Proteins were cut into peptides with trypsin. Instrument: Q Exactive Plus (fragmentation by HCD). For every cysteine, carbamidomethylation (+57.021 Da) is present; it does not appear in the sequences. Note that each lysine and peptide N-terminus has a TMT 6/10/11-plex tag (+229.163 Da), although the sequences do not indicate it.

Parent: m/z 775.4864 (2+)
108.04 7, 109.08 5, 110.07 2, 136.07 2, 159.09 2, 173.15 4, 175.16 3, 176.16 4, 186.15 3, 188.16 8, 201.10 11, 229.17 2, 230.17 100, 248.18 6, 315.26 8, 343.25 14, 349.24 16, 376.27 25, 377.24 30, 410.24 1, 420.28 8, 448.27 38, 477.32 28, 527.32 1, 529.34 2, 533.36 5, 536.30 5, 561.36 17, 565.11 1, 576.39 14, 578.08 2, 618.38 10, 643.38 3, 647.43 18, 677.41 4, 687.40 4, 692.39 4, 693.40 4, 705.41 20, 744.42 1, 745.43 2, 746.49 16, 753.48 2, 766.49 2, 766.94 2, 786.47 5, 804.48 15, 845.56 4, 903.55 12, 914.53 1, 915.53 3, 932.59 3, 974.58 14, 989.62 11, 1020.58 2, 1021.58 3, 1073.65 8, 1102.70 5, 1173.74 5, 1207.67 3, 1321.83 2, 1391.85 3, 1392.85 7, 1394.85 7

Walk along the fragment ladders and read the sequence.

The precursor's neutral mass is 1548.958 Da, given m/z 775.4864 and charge 2+.

y series, read from the C-terminus, beginning at water plus a proton (19.018):
y1 376.27: +357.25 = K(+229.16)
y2 477.32: +101.05 = T
y3 576.39: +99.07 = V
y4 647.43: +71.04 = A
y5 746.49: +99.06 = V
y6 845.56: +99.07 = V
y7 932.59: +87.03 = S
y8 989.62: +57.03 = G
y9 1102.70: +113.08 = L/I
y10 1173.74: +71.04 = A
Remaining mass between the last y ion and MH+: 376.23 = F with the terminal +229.16

b series | from N-terminus | start H+ (1.007):
b1 377.24: +376.23 = F with the terminal +229.16
b2 448.27: +71.03 = A
b3 561.36: +113.09 = L/I
b4 618.38: +57.02 = G
b5 705.41: +87.03 = S
b6 804.48: +99.07 = V
b7 903.55: +99.07 = V
b8 974.58: +71.03 = A
b9 1073.65: +99.07 = V
Step from the final b ion to the whole peptide (MH+ - H2O): 458.30 = a gap, perhaps K(+229.16) + T

Peptide matched to the spectrum: FALGSVVAVTK, computed mass 1548.965 Da. The steps do not tell L from I, so the letters chosen there are not shown by the ladders.

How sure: 99%
Matched peaks:
- 230.17: cleaved tag
- 349.24: a1
- 376.27: y1
- 377.24: b1
- 420.28: a2
- 448.27: b2
- 477.32: y2
- 533.36: a3
- 561.36: b3
- 576.39: y3
- 618.38: b4
- 647.43: y4
- 677.41: a5
- 687.40: b5-H2O
- 705.41: b5
- 746.49: y5
- 766.49: precursor-H2O 2+
- 786.47: b6-H2O
- 804.48: b6
- 845.56: y6
- 903.55: b7
- 932.59: y7
- 974.58: b8
- 989.62: y8
- 1073.65: b9
- 1102.70: y9
- 1173.74: y10